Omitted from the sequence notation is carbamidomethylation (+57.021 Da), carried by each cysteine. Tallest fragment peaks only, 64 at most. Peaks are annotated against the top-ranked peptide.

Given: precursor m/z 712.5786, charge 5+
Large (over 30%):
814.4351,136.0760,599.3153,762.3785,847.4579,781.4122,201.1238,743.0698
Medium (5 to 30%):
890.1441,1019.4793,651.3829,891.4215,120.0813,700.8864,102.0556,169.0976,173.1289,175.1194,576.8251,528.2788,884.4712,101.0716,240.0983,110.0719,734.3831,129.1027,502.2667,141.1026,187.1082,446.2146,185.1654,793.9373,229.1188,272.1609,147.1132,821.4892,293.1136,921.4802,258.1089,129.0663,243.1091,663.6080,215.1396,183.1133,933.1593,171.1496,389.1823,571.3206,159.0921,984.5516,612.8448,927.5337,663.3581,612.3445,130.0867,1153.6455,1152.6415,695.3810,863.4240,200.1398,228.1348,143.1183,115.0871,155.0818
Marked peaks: y1 175.1194; y9 927.5337; y13(2+) 700.8864; y15(2+) 793.9373; y20(3+) 743.0698; y21(3+) 781.4122; y22(3+) 814.4351; y23(3+) 847.4579; y24(3+) 890.1441; y25(3+) 933.1593; b4 528.2788; b5 599.3153; b6 762.3785; b7 891.4215; b7(2+) 446.2146; b8 1019.4793; a5 571.3206; a6 734.3831; a7 863.4240; internal-PG 155.0818; internal-VS-H2O 169.0976; internal-TV-CO 173.1289; internal-TV-H2O 183.1133; internal-VS 187.1082; internal-QV-CO 200.1398; internal-TV 201.1238; internal-IT 215.1396; internal-QV 228.1348; internal-Q[Deamidated]Q 258.1089; internal-YQ[Deamidated] 293.1136; imm(Q) 101.0716; imm(E) 102.0556; imm(Y) 136.0760
Rank 1: RELEAYQ[Deamidated]QVVDQQLRDVSPGYRPITVSPGTR (0.90)
Mods: deamidation on Q7; Calculated monoisotopic mass: 3557.8227 Da; Precursor error: +9.5 ppm; Explained intensity: 71%; Cleavages seen: 12 of 30; Measured neutral mass: 3557.857 Da; Order taken from the database: R1-E4, Q12-D16, V17-S18, P19-R22, P23-T30

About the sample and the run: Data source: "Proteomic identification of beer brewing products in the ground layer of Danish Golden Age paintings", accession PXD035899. Canvas samples extracted in GuHCl/TCEP/CAA/Tris at 80°C, LysC then trypsin digestion, C18 stage-tip cleanup; nanoLC C18 77 min gradient, DDA on Q Exactive HF (pilot top12, main top10) or Q Exactive HF-X. Sample conditions: material: painting ground layer (canvas). The peptides come from proteins digested with trypsin. Fragmentation was carried out by HCD, with Q Exactive HF as the instrument.